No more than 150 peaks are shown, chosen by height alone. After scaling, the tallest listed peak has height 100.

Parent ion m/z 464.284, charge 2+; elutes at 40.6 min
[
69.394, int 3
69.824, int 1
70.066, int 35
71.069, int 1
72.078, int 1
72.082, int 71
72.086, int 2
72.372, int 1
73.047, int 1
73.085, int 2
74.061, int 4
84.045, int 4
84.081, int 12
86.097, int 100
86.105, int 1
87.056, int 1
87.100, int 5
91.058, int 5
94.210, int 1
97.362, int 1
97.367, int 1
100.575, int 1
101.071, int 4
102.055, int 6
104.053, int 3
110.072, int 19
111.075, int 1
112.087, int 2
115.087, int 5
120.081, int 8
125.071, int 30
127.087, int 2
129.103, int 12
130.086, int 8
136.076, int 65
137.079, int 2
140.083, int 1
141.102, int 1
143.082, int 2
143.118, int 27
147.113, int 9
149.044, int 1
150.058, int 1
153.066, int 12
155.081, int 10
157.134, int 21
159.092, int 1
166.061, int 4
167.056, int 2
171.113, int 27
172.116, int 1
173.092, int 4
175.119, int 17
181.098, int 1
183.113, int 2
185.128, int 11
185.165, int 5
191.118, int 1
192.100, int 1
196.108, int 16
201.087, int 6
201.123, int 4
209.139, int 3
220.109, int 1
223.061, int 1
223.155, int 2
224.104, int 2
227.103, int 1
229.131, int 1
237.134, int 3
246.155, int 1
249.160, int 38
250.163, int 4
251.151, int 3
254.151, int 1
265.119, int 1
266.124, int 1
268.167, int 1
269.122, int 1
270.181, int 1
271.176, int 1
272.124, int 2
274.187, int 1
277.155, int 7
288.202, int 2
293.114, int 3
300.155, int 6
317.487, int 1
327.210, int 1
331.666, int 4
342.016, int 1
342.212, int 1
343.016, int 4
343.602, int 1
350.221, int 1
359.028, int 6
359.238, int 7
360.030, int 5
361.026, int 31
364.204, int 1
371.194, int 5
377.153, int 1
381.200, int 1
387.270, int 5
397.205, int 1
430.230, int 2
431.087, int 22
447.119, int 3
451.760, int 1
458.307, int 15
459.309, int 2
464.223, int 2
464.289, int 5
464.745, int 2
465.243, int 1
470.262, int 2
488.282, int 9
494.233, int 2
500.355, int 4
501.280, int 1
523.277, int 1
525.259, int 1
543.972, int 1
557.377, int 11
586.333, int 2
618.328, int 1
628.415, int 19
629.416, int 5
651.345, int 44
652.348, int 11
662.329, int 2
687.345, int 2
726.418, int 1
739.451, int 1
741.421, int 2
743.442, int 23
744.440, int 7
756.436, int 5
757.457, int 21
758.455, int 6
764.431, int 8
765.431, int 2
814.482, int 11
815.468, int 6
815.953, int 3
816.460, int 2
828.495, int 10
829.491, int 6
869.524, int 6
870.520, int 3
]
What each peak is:
175.12  y1
288.20  y2
458.31  y4
557.38  y5
628.42  y6
757.46  y7
828.50  y8
171.11  b2
300.16  b3
371.19  b4
470.26  b5
271.18  y2-NH3
739.45  y7-H2O
143.12  a2
464.29  precursor++
270.18  internal VGL
272.12  internal AEA
72.08  V immonium
84.05  E-H2O immonium
86.10  L/I immonium
102.06  E immonium
112.09  R-NH3 immonium
87.10  L/I immonium 13C
172.12  b2 13C
459.31  y4 13C
629.42  y6 13C
758.46  y7 13C
829.49  y8 13C
What it could be: {"VAEAVGLIR": "99%"}
Mods: none
Molecular formula: C41H74N12O12
Calculated mass: 926.5549 Da
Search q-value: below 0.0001
Source protein: Peptidase M16 domain protein (Pden_2714, A1B5K4)
Location: 332-340
Species: Paracoccus denitrificans
Observed mass: 926.553 Da
Order taken from the database: G6-L7

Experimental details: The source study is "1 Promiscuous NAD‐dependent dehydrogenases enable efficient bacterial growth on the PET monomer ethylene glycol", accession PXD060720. The sample material stems from Paracoccus denitrificans SD1. Experimental condition: material: cells. The protein sample was treated with trypsin for digestion. Setup: Orbitrap Exploris 480, HCD.